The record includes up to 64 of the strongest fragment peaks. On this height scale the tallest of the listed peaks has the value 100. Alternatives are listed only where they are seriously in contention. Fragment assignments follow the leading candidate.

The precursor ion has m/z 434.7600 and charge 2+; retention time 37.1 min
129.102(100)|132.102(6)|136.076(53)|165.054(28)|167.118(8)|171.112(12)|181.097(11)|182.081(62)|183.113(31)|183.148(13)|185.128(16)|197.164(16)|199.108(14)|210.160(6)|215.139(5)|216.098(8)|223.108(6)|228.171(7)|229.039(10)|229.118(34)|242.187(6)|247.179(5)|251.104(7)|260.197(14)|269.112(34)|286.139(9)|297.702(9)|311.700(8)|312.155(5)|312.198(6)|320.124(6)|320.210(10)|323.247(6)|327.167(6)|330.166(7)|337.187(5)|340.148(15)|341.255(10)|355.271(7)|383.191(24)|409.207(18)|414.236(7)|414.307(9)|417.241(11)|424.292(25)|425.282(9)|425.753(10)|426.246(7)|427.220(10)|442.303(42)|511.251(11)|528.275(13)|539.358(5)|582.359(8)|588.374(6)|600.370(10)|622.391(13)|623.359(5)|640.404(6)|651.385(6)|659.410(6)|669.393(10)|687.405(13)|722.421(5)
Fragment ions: 210.160 [b2-H2O] | 228.171 [b2] | 229.118 [y2] | 311.700 [b6-H2O++] | 312.155 [y3-H2O] | 323.247 [b3-H2O] | 330.166 [y3] | 341.255 [b3] | 409.207 [y4-H2O] | 414.307 [a4] | 424.292 [b4-H2O] | 425.282 [b4-NH3] | 425.753 [p-H2O++] | 426.246 [p-NH3++] | 427.220 [y4] | 442.303 [b4] | 539.358 [b5] | 622.391 [b6-H2O] | 640.404 [b6]
Best hit: KVLTPTQ[Ammonia-loss]V
Posterior probability: 0.75
Close rivals: something else (0.25)
Measured neutral mass: 867.505 Da

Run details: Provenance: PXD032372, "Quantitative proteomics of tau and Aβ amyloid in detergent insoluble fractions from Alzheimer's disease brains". The sample is from Homo sapiens. Recorded for this sample: material: frontal cortex; clinical group: Alzheimer's disease. The proteins were cleaved with Lys-N. Spectra were recorded on Orbitrap Eclipse using HCD fragmentation.